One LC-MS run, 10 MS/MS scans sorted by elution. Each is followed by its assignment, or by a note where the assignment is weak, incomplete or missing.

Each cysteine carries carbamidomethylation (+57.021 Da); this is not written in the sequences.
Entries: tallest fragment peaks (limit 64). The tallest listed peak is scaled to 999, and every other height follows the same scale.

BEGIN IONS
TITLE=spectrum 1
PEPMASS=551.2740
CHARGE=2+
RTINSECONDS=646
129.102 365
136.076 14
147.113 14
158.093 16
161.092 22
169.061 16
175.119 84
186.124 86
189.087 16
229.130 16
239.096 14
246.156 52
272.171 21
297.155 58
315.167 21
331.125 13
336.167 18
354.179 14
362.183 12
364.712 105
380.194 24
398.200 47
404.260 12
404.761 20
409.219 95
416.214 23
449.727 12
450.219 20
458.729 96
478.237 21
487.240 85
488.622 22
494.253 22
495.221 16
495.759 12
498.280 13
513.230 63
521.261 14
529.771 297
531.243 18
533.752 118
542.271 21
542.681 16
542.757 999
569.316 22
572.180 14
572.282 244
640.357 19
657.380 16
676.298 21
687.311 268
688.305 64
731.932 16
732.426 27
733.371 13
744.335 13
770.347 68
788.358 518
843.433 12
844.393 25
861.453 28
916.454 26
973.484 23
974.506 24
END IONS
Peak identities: 175.119 = y_1; 272.171 = y_2; 657.380 = y_6; 364.712 = y_7^2+; 494.253 = y_10^2+; 158.093 = y_1-NH3; 498.280 = y_4-NH3; 569.316 = y_5-NH3; 640.357 = y_6-NH3; 542.271 = precursor-H2O^2+; 542.757 = precursor-NH3^2+; 331.125 = GSDA internal
Potential peptides: {"[Carbamyl]-AGSDAAASRPR": "55%"}

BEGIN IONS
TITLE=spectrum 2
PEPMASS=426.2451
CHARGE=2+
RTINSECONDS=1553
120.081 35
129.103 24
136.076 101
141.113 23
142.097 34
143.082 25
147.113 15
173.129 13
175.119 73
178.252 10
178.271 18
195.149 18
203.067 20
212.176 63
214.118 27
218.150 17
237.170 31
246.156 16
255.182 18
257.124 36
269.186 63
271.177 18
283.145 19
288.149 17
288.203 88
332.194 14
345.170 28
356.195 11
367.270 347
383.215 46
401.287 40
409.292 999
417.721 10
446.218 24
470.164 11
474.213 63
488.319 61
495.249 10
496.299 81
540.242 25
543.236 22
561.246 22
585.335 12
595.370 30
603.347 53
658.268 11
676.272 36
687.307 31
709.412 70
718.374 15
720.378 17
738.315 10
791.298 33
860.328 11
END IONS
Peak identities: 175.119 = y_1; 246.156 = y_2; 383.215 = y_3; 496.299 = y_4; 595.370 = y_5; 709.412 = y_6; 143.082 = b_1; 257.124 = b_2; 356.195 = b_3
Potential peptides: {"[Carbamyl]-VNVIHAR": "40%"}

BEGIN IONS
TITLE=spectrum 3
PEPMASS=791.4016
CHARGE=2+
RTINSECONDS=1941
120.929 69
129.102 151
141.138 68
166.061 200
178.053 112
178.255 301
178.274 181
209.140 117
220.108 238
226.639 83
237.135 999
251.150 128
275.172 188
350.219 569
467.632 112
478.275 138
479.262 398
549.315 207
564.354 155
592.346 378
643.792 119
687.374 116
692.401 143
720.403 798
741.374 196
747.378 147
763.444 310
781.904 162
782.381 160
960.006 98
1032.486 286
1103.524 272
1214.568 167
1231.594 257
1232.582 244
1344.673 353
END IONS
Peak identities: 1231.594 = y_11; 1344.673 = y_12; 741.374 = y_13^2+; 237.135 = b_2; 350.219 = b_3; 1214.568 = y_11-NH3; 209.140 = a_2; 781.904 = precursor-H2O^2+
Potential peptides: {"VHLCQRSPGSQGVR with an M+1 precursor": "60%"}

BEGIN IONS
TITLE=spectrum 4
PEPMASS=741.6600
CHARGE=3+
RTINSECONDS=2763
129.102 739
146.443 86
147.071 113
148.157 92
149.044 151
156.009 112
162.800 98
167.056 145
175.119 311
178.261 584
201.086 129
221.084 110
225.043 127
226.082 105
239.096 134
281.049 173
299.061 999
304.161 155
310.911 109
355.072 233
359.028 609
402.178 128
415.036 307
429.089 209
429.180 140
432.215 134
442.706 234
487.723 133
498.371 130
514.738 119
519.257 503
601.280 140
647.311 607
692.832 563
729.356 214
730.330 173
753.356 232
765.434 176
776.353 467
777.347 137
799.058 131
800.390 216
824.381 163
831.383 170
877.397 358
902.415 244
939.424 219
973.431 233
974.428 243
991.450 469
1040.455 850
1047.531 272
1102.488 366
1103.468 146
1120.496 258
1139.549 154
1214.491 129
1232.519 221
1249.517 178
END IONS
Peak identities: 175.119 = y_1; 304.161 = y_2; 432.215 = y_3; 519.257 = y_4; 647.311 = y_5; 776.353 = y_6; 877.397 = y_7; 991.450 = y_8; 1120.496 = y_9; 1249.517 = y_10; 974.428 = b_9; 487.723 = b_9^2+; 1103.468 = b_10; 1232.519 = b_11; 973.431 = y_8-H2O; 1102.488 = y_9-H2O; 429.180 = PAME internal
Potential peptides: {"[Carbamyl]-MKPAMETAAEENTEQSQER": "30%", "MK[Carbamyl]PAMETAAEENTEQSQER": "20%"}
These differ only in where the modification sits.

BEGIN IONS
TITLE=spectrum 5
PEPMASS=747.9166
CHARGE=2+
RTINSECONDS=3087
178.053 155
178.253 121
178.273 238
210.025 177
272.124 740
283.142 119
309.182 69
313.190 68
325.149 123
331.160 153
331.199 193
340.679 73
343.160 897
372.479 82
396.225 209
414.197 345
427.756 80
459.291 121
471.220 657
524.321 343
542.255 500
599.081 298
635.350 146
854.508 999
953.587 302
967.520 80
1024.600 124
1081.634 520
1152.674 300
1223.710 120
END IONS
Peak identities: 331.199 = y_3; 459.291 = y_4; 854.508 = y_8; 427.756 = y_8^2+; 1081.634 = y_11; 1152.674 = y_12; 1223.710 = y_13; 272.124 = b_2; 343.160 = b_3; 414.197 = b_4; 471.220 = b_5; 542.255 = b_6; 313.190 = y_3-H2O; 325.149 = b_3-H2O; 283.142 = PAN internal; 396.225 = PANL internal; 524.321 = PANLK internal
Potential peptides: {"[Carbamyl]-DLAAGAVPANLKPSK": "90%"}
Modifications: carbamylation on the N-terminus; Elemental formula: C65H111N19O21; Explained intensity: 76%; Cleavages seen: 8 of 14

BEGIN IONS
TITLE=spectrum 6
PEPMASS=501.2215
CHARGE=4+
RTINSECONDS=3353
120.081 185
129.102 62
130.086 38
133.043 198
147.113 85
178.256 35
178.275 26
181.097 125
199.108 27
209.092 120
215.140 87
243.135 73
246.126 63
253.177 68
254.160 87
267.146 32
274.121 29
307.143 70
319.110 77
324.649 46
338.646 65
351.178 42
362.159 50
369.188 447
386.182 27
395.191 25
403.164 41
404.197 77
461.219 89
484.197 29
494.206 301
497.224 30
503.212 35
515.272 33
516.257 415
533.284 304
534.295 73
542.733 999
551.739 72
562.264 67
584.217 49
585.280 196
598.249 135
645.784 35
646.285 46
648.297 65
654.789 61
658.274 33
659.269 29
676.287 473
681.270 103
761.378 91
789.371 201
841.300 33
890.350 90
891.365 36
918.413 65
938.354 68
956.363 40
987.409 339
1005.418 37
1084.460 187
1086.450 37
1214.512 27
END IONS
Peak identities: none made
Potential peptides: no reliable match

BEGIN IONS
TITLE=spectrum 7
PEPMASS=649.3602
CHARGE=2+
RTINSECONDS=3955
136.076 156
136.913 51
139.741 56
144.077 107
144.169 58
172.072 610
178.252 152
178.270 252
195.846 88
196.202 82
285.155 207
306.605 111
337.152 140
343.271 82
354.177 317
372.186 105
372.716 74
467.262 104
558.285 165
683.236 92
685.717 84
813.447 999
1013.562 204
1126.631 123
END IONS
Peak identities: 813.447 = y_7; 1013.562 = y_9; 1126.631 = y_10; 172.072 = b_1; 285.155 = b_2; 372.186 = b_3; 354.177 = b_3-H2O; 467.262 = b_4-H2O; 144.077 = a_1
Potential peptides: {"[Carbamyl]-QLSLPLQEAQK": "40%"}

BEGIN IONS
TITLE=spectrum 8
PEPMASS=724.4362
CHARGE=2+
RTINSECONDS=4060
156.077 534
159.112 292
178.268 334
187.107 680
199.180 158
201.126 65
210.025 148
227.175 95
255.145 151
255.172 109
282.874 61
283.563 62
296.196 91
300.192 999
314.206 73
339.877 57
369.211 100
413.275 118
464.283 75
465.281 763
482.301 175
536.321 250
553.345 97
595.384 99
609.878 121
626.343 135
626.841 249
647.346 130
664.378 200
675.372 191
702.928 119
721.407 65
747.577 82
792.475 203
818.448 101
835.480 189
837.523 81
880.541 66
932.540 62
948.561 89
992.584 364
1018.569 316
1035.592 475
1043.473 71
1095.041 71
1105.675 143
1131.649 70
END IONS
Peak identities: 156.077 = y_1; 255.145 = y_2; 465.281 = y_4; 536.321 = y_5; 664.378 = y_6; 835.480 = y_7; 948.561 = y_8; 1035.592 = y_9; 187.107 = b_2; 300.192 = b_3; 413.275 = b_4; 647.346 = y_6-NH3; 818.448 = y_7-NH3; 1018.569 = y_9-NH3; 1131.649 = y_10-NH3; 482.301 = b_5-H2O; 595.384 = b_6-H2O; 159.112 = a_2; 199.180 = LI-CO internal; 227.175 = LI internal; 296.196 = LIS-H2O internal; 314.206 = LIS internal
Potential peptides: {"SVLISLK[Carbamyl]QAPLVH": "90%"}
Modifications: carbamylation on K7; Elemental formula: C66H114N18O18; Explained intensity: 66%; Cleavages seen: 10 of 12

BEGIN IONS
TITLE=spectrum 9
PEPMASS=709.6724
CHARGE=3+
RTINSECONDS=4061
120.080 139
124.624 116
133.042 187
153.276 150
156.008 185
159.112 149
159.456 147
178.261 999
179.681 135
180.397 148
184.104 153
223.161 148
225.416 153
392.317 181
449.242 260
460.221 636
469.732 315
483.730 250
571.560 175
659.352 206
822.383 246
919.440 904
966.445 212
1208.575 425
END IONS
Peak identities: none made
Potential peptides: unknown

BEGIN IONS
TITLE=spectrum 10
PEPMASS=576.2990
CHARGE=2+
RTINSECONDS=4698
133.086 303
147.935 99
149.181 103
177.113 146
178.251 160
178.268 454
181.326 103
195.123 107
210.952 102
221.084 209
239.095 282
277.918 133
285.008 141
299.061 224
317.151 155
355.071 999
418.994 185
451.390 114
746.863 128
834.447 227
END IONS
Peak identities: none made
Potential peptides: unidentified

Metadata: Sample from Mus musculus. Proteins were cut into peptides with trypsin. Note that the data were acquired on Orbitrap Fusion Lumos with HCD fragmentation.